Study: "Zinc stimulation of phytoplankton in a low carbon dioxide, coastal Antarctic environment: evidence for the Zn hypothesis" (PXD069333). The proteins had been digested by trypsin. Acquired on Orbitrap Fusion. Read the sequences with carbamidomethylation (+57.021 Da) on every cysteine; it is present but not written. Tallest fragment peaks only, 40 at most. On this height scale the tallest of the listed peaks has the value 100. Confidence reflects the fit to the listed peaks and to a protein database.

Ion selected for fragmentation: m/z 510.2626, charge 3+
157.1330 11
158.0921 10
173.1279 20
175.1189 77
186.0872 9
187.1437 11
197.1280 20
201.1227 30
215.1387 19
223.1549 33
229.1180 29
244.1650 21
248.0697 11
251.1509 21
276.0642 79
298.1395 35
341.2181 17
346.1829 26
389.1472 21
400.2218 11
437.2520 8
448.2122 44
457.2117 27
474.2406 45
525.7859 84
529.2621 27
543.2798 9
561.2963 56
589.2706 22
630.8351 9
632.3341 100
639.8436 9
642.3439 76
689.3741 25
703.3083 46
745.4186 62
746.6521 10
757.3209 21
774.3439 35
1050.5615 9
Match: N[Deamidated]GKVEIIANDQGNR, probability 0.95
Modifications: deamidation on N1; Monoisotopic mass: 1527.7641 Da; Error: +1.2 ppm; Explained intensity: 34%; Bonds covered: 9 of 13; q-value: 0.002; Neutral mass: 1527.766 Da; Residues the ladder does not order: N1-V4, G12-N13
Assignments: 158.09 y1-NH3; 175.12 y1; 346.18 y3; 400.22 b4; 457.21 y4-NH3; 474.24 y4; 529.26 b5; 589.27 y5; 642.34 b6; 703.31 y6; 757.32 y7-NH3; 774.34 y7